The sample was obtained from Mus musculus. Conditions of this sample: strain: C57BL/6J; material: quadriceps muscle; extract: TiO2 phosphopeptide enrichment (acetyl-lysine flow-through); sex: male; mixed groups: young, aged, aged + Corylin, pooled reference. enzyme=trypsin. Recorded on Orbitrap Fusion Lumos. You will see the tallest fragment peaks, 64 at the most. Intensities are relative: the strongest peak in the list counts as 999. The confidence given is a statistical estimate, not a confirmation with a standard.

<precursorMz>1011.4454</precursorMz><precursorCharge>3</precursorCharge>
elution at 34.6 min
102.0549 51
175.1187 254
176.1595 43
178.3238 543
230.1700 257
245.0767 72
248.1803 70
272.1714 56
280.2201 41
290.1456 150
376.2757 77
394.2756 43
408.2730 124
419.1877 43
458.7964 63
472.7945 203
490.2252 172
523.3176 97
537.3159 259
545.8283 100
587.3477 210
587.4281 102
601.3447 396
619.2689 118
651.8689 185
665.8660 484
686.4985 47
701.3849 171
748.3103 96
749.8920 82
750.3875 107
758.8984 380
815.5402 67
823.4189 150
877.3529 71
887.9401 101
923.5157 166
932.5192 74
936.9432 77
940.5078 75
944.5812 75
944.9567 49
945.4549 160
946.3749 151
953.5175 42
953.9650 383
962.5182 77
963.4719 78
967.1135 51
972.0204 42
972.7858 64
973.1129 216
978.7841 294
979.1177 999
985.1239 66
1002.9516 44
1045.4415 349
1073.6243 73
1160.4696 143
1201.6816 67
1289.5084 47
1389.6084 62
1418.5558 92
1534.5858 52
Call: (tmt)-K(tmt)VEEEQEADEEDVS(ph)EEEAEDR, probability 0.99
Mods: a TMT 6/10/11-plex tag on the N-terminus, a TMT 6/10/11-plex tag on K1 and phosphorylation on S14 | Calculated mass: 3031.3073 Da | Explained intensity: 68% | Backbone bonds with an ion: 19 of 20 | From protein: Thioredoxin-related transmembrane protein 1 (Tmx1, Q8VBT0) | Location: 232-252 | Taxon: Mus musculus
Peak assignments: 102.05 = imm E, 175.12 = y1, 230.17 = intact tag, 245.08 = DE internal, 290.15 = y2, 408.27 = b3^2, 419.19 = y3, 472.79 = b4^2, 490.23 = y4, 537.32 = b5^2, 587.43 = b1, 601.34 = b6^2, 619.27 = y5, 665.87 = b7^2, 686.50 = b2, 701.38 = b8^2, 748.31 = y6, 749.89 = b9-18^2, 750.39 = b9-17^2, 758.90 = b9^2, 815.54 = b3, 823.42 = b10^2, 877.35 = y7, 887.94 = b11^2, 936.94 = b12-17^2, 944.58 = b4, 945.45 = b12^2, 946.37 = y8-98, 978.78 = precursor-98^3, 979.12 = precursor-98^3 iso1, 1045.44 = y9-98, 1073.62 = b5, 1160.47 = y10-98, 1201.68 = b6, 1289.51 = y11-98, 1418.56 = y12-98